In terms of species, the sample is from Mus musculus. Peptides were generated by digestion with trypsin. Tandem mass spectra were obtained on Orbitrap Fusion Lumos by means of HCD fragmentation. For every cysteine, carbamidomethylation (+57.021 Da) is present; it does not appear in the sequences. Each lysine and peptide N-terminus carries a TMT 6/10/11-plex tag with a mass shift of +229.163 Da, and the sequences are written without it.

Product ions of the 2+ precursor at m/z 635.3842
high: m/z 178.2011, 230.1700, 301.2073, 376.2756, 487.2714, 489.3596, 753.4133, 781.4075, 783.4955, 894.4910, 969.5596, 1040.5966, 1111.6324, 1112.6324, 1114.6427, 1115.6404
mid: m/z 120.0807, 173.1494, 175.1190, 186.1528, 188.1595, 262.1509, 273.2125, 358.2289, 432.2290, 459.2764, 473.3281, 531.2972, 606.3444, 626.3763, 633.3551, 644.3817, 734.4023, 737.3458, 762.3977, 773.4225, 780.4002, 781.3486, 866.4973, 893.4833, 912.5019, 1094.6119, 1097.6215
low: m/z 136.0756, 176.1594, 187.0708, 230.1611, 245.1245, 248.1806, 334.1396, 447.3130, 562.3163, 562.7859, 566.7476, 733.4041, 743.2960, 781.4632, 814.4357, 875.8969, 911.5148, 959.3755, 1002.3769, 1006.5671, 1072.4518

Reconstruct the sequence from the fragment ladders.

The neutral mass is 1268.754 Da for the 2+ precursor at m/z 635.3842.

The y-ion series, read from the C-terminus, with a start of 19.018 (water plus a proton):
y1 376.2756: +357.2578 = K(+229.16)
y2 489.3596: +113.0840 = L/I
y4 783.4955: +294.1359 = perhaps F + F
y ion 969.5596: +186.0641 = perhaps W, or A + D, or E + G (order unknown)
Difference between MH+ and the last y ion: 300.20 = A with the terminal +229.16

Starting from a proton (1.007), the b series reads from the N-terminus:
b1 301.2073: +300.2000 = A with the terminal +229.16
b2 358.2289: +57.0216 = G
b3 487.2714: +129.0425 = E
b5 781.4075: +294.1361 = perhaps F + F
b6 894.4910: +113.0835 = L/I
Taking water and the last b ion from MH+ leaves 357.26 = K(+229.16)

These steps get as far as AGE{294.1361}LK, leaving the gaps open. L = Leu or Ile.

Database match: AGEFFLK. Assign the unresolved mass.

The gap of 294.1361 is FF, calculated 294.137.
The peptide's calculated mass is 1268.753 Da.

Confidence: 0.90
Fragment assignments:
120.0807: immonium F
230.1700: tag ion
273.2125: a1+
301.2073: b1+
334.1396: internal GEF
358.2289: b2+
376.2756: y1+
459.2764: a3+
487.2714: b3+
489.3596: y2+
626.3763: p-H2O++
753.4133: a5+
781.4075: b5+
783.4955: y4+
866.4973: a6+
894.4910: b6+
969.5596: y6+